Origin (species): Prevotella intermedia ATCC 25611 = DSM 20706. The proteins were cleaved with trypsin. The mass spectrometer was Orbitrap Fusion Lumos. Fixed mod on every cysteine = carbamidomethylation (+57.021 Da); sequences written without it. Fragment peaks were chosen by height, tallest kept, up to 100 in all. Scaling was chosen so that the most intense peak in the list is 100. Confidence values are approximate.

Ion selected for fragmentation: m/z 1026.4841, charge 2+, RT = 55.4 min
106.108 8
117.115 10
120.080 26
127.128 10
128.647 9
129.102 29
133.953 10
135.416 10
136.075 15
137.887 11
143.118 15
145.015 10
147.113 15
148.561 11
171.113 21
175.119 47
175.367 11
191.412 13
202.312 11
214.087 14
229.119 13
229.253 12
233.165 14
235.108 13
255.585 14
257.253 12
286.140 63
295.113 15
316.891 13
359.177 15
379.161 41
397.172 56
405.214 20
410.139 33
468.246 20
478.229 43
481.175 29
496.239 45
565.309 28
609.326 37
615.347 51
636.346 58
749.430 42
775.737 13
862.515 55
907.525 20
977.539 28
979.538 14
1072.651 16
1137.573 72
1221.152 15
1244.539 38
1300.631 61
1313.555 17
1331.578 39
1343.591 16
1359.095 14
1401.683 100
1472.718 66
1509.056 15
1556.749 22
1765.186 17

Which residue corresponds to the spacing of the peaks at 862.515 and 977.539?
The observed gap, 115.024, agrees with the residue mass of aspartate (D), 115.027.

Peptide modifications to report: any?
Yes. Modification entry: oxidation on M5.

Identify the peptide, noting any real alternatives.
AVDFM(ox)ATYCDILANYIR
Estimated probability: 99%

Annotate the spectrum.
y1 175.12
y4 565.31
y5 636.35
y6 749.43
y7 862.52
y8 977.54
y9 1137.57
y10 1300.63
y11 1401.68
y12 1472.72
b2 171.11
b3 286.14
a2 143.12
int(DI) 229.12
int(FM(ox)) 295.11
int(DFM(ox)) 410.14
int(DFM(ox)A) 481.18
imm(F) 120.08
imm(Y) 136.08

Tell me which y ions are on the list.
y1, y4, y5, y6, y7, y8, y9, y10, y11 and y12.

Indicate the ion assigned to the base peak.
Peak at m/z 1401.683, assigned y11: the last 11 residues (TYCDILANYIR), charge 1+.

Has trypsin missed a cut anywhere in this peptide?
Count: 0.